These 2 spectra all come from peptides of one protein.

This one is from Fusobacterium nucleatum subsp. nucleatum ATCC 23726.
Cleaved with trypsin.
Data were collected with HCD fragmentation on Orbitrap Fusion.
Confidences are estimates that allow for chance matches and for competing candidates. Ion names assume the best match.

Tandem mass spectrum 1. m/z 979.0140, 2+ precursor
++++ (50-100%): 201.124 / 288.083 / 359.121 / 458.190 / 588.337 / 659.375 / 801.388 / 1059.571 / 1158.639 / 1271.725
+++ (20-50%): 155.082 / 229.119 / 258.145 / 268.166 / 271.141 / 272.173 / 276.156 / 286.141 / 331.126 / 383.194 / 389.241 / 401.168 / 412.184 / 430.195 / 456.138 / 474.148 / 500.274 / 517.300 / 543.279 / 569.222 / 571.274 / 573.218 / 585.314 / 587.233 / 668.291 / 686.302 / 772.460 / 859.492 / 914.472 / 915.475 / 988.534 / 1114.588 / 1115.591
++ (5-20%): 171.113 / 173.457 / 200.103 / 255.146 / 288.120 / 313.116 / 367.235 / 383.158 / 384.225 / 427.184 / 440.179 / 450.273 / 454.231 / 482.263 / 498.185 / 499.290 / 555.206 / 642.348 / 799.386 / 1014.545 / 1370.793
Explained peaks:
y2 +EK 276.156
y3 +I 389.241
y4 +Q 517.300
y5 +A 588.337
y6 +A 659.375
y7 +I 772.460
y8 +S 859.492
y9 +E 988.534
y10 +A 1059.571
y11 +V 1158.639
y12 +L 1271.725
y13 +V 1370.793
b2 +DL 229.119
b4 +N(+0.98)G 401.168
b6 +DA 587.233
b7 +V 686.302
b8 +L 799.386
y2-H2O 258.145
y4-H2O 499.290
y4-NH3 500.274
y6-NH3 642.348
b4-H2O 383.158
b5-H2O 498.185
b6-H2O 569.222
b7-H2O 668.291
a2 201.124
internal AV 171.113
internal AQ 200.103
internal AAQ 271.141
internal LN(+0.98)G 286.141
internal N(+0.98)GD 288.083
internal AES 288.120
internal N(+0.98)GDA 359.121
internal IAAQ 384.225
Sequence: DLN(+0.98)GDAVLVAESIAAQIEK
Confidence: 98%

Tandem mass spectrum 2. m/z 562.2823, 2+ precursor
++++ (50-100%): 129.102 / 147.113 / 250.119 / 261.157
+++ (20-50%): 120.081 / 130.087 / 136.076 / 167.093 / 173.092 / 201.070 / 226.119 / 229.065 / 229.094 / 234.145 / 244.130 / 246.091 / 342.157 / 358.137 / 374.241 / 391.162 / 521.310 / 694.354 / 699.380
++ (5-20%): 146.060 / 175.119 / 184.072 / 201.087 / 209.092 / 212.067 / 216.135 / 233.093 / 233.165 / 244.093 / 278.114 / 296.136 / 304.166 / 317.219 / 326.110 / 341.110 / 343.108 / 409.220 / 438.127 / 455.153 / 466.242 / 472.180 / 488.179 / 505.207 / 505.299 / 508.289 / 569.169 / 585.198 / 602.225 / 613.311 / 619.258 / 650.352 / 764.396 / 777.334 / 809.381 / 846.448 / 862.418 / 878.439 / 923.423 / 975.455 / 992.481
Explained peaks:
y1 +K 147.113
y2 +S 234.145
y5 +TGI 505.299
y6 +H(+57.02) 699.380
y7 +F 846.448
b2 +NY 278.114
b4 +FH(+57.02) 619.258
b6 +TG 777.334
y1-H2O 129.102
y1-NH3 130.087
y2-H2O 216.135
y8-NH3 992.481
a2 250.119
internal H(+57.02)TGI 466.242
imm. F 120.081
imm. Y 136.076
Sequence: NYFH(+57.02)TGISK
Confidence: 90%

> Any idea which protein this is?
Small ribosomal subunit protein uS3 (rpsC, Q8RIG1).

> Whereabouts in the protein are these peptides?
NYFHTGISK (46-54), DLNGDAVLVAESIAAQIEK (109-127).

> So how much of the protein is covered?
28 of 219 residues covered (13%).